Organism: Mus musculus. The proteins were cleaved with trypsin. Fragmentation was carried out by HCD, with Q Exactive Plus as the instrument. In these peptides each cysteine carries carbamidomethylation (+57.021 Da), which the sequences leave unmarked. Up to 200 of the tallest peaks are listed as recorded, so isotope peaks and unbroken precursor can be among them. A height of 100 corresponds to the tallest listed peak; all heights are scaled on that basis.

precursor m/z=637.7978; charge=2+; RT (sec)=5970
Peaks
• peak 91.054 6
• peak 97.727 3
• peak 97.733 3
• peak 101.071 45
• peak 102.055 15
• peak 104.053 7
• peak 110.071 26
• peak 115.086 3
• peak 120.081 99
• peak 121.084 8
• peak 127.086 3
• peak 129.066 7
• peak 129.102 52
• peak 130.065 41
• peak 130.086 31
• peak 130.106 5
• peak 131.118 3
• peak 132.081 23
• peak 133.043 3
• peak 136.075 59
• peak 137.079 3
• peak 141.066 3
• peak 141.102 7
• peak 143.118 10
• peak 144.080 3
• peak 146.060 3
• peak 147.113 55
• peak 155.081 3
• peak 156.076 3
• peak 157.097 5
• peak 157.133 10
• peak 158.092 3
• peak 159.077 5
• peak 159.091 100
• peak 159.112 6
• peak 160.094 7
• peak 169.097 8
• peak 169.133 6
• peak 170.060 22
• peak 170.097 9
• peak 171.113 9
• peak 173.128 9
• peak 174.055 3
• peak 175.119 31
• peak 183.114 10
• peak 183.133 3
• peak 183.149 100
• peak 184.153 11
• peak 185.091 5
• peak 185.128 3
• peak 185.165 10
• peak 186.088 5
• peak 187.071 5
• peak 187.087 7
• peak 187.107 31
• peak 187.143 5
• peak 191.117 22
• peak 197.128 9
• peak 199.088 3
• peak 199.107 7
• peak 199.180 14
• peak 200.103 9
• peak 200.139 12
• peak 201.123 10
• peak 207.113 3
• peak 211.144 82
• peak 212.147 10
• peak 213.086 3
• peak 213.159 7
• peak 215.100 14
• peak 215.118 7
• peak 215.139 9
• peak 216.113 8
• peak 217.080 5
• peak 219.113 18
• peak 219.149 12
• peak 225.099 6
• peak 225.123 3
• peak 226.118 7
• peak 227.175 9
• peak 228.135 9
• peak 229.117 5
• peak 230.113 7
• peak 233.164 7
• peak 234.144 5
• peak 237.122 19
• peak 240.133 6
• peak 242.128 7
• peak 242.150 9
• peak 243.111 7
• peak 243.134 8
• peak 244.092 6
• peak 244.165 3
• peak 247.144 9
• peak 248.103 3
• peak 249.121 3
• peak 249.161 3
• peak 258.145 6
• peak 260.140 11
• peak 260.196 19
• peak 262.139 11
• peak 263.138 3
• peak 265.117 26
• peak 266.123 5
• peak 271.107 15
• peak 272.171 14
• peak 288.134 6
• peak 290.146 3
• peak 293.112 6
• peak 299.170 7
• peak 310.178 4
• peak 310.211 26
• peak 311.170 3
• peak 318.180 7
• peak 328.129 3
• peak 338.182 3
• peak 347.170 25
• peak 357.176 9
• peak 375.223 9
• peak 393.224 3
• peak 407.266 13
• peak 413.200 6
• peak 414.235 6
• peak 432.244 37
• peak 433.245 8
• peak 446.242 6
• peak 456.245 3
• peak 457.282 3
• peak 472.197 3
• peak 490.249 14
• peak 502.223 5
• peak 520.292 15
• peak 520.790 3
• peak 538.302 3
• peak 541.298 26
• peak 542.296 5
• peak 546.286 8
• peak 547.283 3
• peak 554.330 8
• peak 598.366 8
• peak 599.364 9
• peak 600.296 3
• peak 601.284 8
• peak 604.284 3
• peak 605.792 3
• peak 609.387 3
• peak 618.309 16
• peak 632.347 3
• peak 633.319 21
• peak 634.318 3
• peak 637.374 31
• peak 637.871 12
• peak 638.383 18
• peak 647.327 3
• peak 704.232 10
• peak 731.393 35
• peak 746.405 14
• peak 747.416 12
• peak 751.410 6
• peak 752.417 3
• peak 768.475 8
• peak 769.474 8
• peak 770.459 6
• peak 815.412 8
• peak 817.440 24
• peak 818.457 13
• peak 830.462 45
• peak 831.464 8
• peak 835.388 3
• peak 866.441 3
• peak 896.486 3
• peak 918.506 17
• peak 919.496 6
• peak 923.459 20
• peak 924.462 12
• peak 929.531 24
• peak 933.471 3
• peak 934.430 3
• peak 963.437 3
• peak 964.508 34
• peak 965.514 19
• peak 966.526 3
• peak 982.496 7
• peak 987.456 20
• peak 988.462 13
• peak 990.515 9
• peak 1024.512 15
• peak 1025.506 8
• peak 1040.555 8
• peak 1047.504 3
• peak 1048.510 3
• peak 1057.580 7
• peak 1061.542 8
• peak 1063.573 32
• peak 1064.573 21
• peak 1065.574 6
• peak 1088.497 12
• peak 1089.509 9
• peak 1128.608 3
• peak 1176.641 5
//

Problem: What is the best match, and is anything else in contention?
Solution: WTGDNM(+15.99)FFIK
Confidence: 99%

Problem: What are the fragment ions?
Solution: 104.053 immonium M, 120.081 immonium F, 121.084 immonium F isotope, 129.102 y1-H2O, 130.086 y1-NH3, 130.106 y1-H2O isotope, 147.113 y1, 159.091 immonium W, 160.094 immonium W isotope, 260.140 a2, 260.196 y2, 288.134 b2, 407.266 y3, 554.330 y4, 637.374 y5-CH4SO, 638.383 y5-CH4SO isotope, 704.232 b6-NH3, 751.410 y6-CH4SO, 752.417 y6-CH4SO isotope, 815.412 y6, 866.441 y7-CH4SO, 923.459 y8-CH4SO, 924.462 y8-CH4SO isotope, 987.456 y8, 988.462 y8 isotope, 1024.512 y9-CH4SO, 1088.497 y9, 1089.509 y9 isotope

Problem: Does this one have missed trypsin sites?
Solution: None present.

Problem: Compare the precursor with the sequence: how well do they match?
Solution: m/z calculated: 637.7973. Resulting error: +0.7 ppm.